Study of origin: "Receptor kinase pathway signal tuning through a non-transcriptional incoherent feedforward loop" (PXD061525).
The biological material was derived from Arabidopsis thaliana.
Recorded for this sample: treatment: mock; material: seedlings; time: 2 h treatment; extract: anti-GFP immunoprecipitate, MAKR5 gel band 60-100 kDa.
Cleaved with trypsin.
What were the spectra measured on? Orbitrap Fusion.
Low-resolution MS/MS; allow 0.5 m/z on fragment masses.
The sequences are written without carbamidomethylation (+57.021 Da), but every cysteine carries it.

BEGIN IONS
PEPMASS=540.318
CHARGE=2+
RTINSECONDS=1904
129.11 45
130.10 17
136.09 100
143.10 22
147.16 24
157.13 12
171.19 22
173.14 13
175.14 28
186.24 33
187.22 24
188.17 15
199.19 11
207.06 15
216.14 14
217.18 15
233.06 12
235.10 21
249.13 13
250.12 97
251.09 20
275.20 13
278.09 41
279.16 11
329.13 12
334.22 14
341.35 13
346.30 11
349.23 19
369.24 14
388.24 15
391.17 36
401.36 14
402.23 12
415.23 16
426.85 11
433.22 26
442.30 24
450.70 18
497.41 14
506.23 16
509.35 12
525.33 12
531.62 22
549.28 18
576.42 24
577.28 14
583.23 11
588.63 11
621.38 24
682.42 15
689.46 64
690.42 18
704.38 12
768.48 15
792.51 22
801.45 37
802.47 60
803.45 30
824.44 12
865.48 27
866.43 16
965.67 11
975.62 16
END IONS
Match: NYILGMIKK, probability 99%
Modifications: none
Elemental formula: C50H86N12O12S
Monoisotopic mass: 1078.6209 Da
Bonds covered: 7 of 8
Residues whose order the peaks leave open: G5-M6
Interpreted peaks:
147.16  y1+
275.20  y2+
388.24  y3+
576.42  y5+
689.46  y6+
802.47  y7+
965.67  y8+
278.09  b2+
391.17  b3+
129.11  y1-H2O+
250.12  a2+
136.09  imm Y
690.42  y6+ 13C
803.45  y7+ 13C